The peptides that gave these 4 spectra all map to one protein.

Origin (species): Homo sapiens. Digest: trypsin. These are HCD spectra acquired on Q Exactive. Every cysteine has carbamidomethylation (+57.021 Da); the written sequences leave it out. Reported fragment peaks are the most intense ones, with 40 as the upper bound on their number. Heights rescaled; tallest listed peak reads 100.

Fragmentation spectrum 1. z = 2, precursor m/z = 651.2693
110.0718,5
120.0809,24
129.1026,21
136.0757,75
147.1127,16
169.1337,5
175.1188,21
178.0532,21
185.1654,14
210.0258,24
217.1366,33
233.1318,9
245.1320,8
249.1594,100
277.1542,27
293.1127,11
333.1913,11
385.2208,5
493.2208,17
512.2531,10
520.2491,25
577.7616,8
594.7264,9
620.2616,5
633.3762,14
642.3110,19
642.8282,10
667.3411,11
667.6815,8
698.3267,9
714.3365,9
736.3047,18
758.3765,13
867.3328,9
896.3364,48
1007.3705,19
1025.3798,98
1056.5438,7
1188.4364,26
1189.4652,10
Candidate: LYECNECWK (confidence 0.99)
Fragment matches: y1-H2O+ at 129.1026 | imm. Y at 136.0757 | y1+ at 147.1127 | a2+ at 249.1594 | b2+ at 277.1542 | int YE at 293.1127 | y2+ at 333.1913 | y3+ at 493.2208 | y8++ at 594.7264 | y5+ at 736.3047 | y6+ at 896.3364 | y7-H2O+ at 1007.3705 | y7+ at 1025.3798 | y8+ at 1188.4364

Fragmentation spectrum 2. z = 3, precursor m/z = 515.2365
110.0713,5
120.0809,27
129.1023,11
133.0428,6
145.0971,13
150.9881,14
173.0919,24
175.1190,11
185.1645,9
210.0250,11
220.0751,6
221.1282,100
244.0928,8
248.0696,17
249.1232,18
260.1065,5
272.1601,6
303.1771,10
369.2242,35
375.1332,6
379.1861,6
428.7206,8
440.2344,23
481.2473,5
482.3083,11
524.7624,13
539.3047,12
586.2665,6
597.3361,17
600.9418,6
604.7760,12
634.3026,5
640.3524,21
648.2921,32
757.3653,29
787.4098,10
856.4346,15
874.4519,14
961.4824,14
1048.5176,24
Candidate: TFSCSSSFTVHQR (confidence 0.99)
Fragment matches: imm. H at 110.0713 | imm. F at 120.0809 | imm. C(cam) at 133.0428 | y1+ at 175.1190 | int SC-CO at 220.0751 | a2+ at 221.1282 | int SC at 248.0696 | b2+ at 249.1232 | y2+ at 303.1771 | y7-H2O++ at 428.7206 | y3+ at 440.2344 | y8++ at 481.2473 | y9++ at 524.7624 | y4+ at 539.3047 | y10++ at 604.7760 | y5+ at 640.3524 | y11++ at 648.2921 | y7-H2O+ at 856.4346 | y7+ at 874.4519 | y8+ at 961.4824 | y9+ at 1048.5176

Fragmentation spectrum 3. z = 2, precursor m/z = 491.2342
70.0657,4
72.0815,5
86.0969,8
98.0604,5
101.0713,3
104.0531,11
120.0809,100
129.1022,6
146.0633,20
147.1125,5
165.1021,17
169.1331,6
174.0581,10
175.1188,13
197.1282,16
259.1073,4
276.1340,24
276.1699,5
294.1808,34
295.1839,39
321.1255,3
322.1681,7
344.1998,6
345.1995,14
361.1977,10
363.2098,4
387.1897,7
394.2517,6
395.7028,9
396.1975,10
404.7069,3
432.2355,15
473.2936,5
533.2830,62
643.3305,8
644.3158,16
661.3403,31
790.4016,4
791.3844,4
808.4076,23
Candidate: [Acetyl]-MFQTAWR (confidence 0.99)
Fragment matches: imm. Q at 101.0713 | imm. M at 104.0531 | imm. F at 120.0809 | a1+ at 146.0633 | b1+ at 174.0581 | y1+ at 175.1188 | int FQ at 276.1340 | b2+ at 321.1255 | y5-H2O++ at 322.1681 | y2+ at 361.1977 | y6-H2O++ at 395.7028 | y6-NH3++ at 396.1975 | y6++ at 404.7069 | y3+ at 432.2355 | y4+ at 533.2830 | y5-H2O+ at 643.3305 | y5-NH3+ at 644.3158 | y5+ at 661.3403 | y6-H2O+ at 790.4016 | y6-NH3+ at 791.3844 | y6+ at 808.4076

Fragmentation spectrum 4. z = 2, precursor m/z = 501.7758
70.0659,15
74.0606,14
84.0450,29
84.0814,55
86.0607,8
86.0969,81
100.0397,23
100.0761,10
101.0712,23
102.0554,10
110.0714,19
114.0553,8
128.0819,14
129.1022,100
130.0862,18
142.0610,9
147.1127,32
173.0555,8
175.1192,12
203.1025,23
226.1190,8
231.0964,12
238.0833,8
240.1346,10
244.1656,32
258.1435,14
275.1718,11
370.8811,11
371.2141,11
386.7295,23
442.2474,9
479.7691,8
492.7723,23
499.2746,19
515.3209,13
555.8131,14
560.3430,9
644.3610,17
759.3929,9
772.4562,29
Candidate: TEKEGLTPK (confidence 0.99)
Fragment matches: imm. P at 70.0659 | a1+ at 74.0606 | imm. E-H2O at 84.0450 | imm. K-NH3 at 84.0814 | imm. L/I at 86.0969 | imm. E at 102.0554 | y1-H2O+ at 129.1022 | y1-NH3+ at 130.0862 | y1+ at 147.1127 | a2+ at 203.1025 | b2+ at 231.0964 | int EK-H2O at 240.1346 | y2+ at 244.1656 | int EK at 258.1435 | y7++ at 386.7295 | y8-H2O++ at 442.2474 | prec-H2O++ at 492.7723 | y5+ at 515.3209 | y6+ at 644.3610 | b7+ at 759.3929 | y7+ at 772.4562

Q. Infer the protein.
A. Zinc finger protein 620 (ZNF620, Q6ZNG0).

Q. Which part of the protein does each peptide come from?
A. MFQTAWR (1-7), TEKEGLTPK (94-102), LYECNECWK (307-315), TFSCSSSFTVHQR (316-328).

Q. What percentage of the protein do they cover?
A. 9% coverage, from 38 of 422 residues.